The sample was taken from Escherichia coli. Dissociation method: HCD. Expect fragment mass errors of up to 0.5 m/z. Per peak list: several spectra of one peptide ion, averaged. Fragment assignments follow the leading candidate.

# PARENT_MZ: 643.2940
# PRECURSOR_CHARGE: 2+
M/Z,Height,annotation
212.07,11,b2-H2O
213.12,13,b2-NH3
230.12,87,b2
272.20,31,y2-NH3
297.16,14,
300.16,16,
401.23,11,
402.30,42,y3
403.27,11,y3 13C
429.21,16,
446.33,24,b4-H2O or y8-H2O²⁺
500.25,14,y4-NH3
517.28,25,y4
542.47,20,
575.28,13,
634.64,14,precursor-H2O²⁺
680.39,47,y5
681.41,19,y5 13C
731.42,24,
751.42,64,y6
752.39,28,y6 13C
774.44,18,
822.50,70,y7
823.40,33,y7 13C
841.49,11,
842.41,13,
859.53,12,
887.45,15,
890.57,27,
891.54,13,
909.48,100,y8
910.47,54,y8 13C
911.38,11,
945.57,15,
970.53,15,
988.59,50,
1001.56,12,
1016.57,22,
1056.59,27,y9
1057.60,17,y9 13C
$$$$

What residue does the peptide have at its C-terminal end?
Arginine (R).

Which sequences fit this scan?
1) DNFSAAYDLNR - 99%

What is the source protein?
Sensor histidine kinase RcsC (rcsC, P0DMC5), residues 134 to 144.